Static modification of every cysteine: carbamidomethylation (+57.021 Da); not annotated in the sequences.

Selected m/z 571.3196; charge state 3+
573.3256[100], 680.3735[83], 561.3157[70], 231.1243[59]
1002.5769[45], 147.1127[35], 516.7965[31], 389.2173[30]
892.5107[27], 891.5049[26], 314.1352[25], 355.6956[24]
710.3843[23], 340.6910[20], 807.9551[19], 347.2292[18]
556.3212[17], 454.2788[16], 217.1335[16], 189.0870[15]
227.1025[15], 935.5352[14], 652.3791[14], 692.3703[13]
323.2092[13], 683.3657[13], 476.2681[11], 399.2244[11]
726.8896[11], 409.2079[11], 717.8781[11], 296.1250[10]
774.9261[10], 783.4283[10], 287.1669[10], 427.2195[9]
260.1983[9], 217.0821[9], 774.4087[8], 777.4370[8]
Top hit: PSLRPEPPKHPESIK
Probability correct: 99%
Modified residues: none | Formula: C77H126N22O22 | Precursor mass error: -2.8 ppm | Explained intensity: 79% | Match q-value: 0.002 | Species: Homo sapiens | Cleavage: one end was not made by the enzyme | Order not shown by the fragments: S2-R4, P5-E6, P8-K9
Marked peaks:
* 573.3256 = y(5)
* 680.3735 = b(6)
* 561.3157 = b(10)-H2O(2+)
* 1002.5769 = b(9)
* 147.1127 = y(1)
* 516.7965 = y(9)(2+)
* 389.2173 = b(7)(2+)
* 314.1352 = internal PES
* 355.6956 = y(6)(2+)
* 710.3843 = y(6)
* 340.6910 = b(6)(2+)
* 807.9551 = y(14)(2+)
* 347.2292 = y(3)
* 454.2788 = b(4)
* 189.0870 = internal ES-CO
* 227.1025 = internal PE
* 935.5352 = y(8)
* 652.3791 = a(6)
* 692.3703 = y(6)-H2O
* 323.2092 = internal PPK
* 683.3657 = b(12)(2+)
* 476.2681 = y(4)
* 726.8896 = b(13)(2+)
* 717.8781 = b(13)-H2O(2+)
* 296.1250 = internal PES-H2O
* 783.4283 = b(14)(2+)
* 287.1669 = y(5)(2+)
* 427.2195 = internal PESI
* 260.1983 = y(2)
* 217.0821 = internal ES

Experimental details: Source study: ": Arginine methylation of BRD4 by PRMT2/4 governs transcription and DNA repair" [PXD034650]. organism=Homo sapiens. Myc-BRD4 immunoprecipitated from transfected HEK293T, SDS-PAGE band excised, in-gel trypsin digestion; nanoLC C18 (50 cm) 180 min gradient on Orbitrap Fusion Lumos, DDA with alternating HCD/ETD. Protein cleavage by trypsin. How were the spectra acquired? On Orbitrap Fusion Lumos, using HCD.